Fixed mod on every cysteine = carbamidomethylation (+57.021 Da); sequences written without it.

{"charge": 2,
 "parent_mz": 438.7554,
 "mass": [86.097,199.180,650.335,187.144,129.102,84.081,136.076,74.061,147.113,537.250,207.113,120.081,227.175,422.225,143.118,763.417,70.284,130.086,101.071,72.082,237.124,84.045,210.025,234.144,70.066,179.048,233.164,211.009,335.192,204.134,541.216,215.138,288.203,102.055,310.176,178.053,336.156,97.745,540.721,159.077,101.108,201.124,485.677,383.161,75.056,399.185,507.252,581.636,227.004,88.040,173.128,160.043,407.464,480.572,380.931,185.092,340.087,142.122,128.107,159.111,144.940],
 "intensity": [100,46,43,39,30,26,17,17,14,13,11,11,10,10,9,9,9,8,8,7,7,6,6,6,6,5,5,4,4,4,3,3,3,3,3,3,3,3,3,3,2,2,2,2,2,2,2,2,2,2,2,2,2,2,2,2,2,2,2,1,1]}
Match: LLIDSTSK - 99%
Elemental formula: C38H69N9O14
Theoretical neutral mass: 875.4964 Da
Cleavages seen: 7 of 7
Order not fixed by the main ion series: none
Peak labels: 74.061 is Imm-T | 84.081 is Imm-K-NH3 | 86.097 is Imm-L/I | 88.040 is Imm-D | 101.108 is Imm-K | 129.102 is y1-H2O | 130.086 is y1-NH3 | 147.113 is y1 | 199.180 is a2 | 227.175 is b2 | 234.144 is y2 | 335.192 is y3 | 422.225 is y4 | 537.250 is y5 | 650.335 is y6 | 763.417 is y7

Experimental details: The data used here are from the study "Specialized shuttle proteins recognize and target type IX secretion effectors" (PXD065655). The sample originates from Flavobacterium johnsoniae. Sample conditions: strain: CJ1827 (streptomycin-resistant derivative of ATCC 17061); material: cell lysate; medium: Casitone Yeast Extract (CYE); extract: anti-GFP co-immunoprecipitation after DSSO cross-linking. Protein cleavage by trypsin. What were the spectra measured on? Q Exactive Plus. Peaks come from MaxQuant's processed lists, in which most multiply charged fragments are given as 1+.